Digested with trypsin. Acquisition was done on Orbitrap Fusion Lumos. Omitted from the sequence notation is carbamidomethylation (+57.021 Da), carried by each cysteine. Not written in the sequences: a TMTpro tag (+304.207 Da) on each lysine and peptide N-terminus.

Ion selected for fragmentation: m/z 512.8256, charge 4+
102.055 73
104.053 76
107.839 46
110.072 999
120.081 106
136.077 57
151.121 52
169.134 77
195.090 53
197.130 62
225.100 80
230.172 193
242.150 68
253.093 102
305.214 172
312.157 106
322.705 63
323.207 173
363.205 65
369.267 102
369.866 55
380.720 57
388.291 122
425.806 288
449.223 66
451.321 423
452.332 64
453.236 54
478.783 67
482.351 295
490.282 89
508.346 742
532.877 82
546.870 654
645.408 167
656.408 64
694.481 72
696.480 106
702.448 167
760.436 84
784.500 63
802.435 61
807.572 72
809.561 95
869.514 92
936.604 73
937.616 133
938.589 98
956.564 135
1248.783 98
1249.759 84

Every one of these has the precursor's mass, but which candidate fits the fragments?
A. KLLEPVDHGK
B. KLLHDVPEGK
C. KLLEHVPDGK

A
The number of matched b and y ions is 13 for A, 5 for B and 8 for C.

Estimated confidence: 99%
Matched peaks:
102.055: immonium E
110.072: immonium H
169.134: int PV-CO
195.090: int HG
197.130: int PV
225.100: int DH-CO
253.093: int DH
312.157: int PVD
323.207: y3 2+
369.267: b1 2+
380.720: y4 2+
425.806: b2 2+
451.321: y1
478.783: y6 2+
482.351: b3 2+
508.346: y2
546.870: b4 2+
645.408: y3
702.448: b7 2+
760.436: y4
956.564: y6